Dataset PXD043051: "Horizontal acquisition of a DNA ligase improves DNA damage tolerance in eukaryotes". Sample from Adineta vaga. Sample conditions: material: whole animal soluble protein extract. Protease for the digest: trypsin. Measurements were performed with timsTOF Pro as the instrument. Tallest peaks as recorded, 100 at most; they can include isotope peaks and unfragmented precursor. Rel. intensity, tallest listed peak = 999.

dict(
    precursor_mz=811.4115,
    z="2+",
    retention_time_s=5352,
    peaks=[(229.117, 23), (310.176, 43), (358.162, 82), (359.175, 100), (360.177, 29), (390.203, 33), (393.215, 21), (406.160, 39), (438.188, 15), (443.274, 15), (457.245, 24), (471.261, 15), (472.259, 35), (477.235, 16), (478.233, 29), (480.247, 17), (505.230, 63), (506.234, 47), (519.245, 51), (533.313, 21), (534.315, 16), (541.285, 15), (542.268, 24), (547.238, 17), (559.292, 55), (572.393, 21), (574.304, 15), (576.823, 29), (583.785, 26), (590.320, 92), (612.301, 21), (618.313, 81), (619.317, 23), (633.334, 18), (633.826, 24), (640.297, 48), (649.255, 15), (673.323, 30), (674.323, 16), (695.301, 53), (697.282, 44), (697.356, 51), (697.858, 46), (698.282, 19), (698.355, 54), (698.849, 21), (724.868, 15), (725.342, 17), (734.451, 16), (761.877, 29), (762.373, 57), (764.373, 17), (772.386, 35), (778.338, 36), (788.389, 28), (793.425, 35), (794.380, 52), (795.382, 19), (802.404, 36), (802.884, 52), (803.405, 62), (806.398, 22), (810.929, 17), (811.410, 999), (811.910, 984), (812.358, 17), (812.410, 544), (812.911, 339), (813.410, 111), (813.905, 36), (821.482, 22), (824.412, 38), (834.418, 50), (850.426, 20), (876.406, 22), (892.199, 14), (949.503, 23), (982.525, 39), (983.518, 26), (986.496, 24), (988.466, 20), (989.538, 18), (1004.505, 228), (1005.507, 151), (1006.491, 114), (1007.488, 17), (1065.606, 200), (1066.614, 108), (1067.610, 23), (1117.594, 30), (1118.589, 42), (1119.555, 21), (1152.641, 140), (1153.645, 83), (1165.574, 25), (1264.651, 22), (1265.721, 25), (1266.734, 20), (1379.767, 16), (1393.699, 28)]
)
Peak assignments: no ion series assigned
Shortlist: none found
Neutral mass: 1620.808 Da